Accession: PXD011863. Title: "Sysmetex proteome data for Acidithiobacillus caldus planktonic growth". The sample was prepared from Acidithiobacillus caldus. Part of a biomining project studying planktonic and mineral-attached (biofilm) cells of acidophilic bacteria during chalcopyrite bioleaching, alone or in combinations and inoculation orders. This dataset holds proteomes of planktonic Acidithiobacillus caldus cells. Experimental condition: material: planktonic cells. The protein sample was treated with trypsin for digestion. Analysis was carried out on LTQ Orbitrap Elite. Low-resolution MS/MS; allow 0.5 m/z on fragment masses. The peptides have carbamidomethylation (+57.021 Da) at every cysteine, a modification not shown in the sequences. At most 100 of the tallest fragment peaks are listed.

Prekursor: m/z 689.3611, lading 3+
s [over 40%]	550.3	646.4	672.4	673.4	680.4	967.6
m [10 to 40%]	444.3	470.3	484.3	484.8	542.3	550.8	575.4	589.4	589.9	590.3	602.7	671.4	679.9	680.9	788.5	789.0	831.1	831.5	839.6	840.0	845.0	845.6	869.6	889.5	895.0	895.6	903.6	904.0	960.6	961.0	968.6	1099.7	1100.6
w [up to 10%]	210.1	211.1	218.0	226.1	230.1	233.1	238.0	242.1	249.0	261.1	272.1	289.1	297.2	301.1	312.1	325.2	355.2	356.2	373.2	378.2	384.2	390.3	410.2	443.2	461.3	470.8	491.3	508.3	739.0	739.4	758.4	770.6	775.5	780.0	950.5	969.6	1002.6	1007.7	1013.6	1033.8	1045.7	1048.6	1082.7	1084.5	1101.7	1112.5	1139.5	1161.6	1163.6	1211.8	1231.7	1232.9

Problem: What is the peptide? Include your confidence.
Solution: FIQGNRNHPINQGVLCAK
Match probability: 99%

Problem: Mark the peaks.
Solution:
233.1: a2
261.1: b2
378.2: y3
484.3: b8 2+
491.3: y4
542.3: b5-H2O
550.3: y10 2+
589.4: b10 2+
646.4: b11 2+
739.0: b13 2+
758.4: y7-NH3
775.5: y7
788.5: b14 2+
839.6: y15 2+
845.0: b15 2+
889.5: y8
903.6: y16 2+
950.5: b8-NH3
967.6: b8
968.6: b8 iso1
1002.6: y9
1099.7: y10
1100.6: y10 iso1

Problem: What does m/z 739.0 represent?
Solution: m/z 739.0 = b13 2+; the first 13 residues (FIQGNRNHPINQG), charge 2+.

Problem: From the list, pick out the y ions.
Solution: y3, y4, y7, y8, y9, y10, y15 and y16.